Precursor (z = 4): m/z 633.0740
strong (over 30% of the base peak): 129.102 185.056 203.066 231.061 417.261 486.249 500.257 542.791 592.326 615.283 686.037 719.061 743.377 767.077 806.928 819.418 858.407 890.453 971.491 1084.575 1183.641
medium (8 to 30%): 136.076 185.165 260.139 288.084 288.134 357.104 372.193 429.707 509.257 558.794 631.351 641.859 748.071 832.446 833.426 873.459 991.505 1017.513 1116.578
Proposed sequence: DDGSVLRFDGNAVVIIDKDNNPR (confident)
PTMs: none
Precursor error: +2.0 ppm
Matched intensity: 61%
Taxon: Akkermansia muciniphila
Observed mass: 2528.267 Da
Stretches of unproven order: L6-A12, D17-K18, N20-R23
Explained peaks:
a2: 203.066
b2: 231.061
b3: 288.084
b4-H2O: 357.104
internal LRF: 417.261
y7(2+): 429.707
y8(2+): 486.249
y4: 500.257
y9(2+): 542.791
y10(2+): 592.326
y5: 615.283
y11(2+): 641.859
y18(3+): 686.037
y19(3+): 719.061
y20(3+): 748.071
y21(3+): 767.077
y7: 858.407
y8: 971.491
y9: 1084.575
y10: 1183.641

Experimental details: Source organism: Akkermansia muciniphila ATCC BAA-835. Experimental condition: strain: MucT (ATCC BAA-835); material: cells; medium: basal medium; treatment: vehicle control; time: 12 h. The digestion used trypsin. Instrument: Orbitrap Exploris 480; fragmentation: HCD.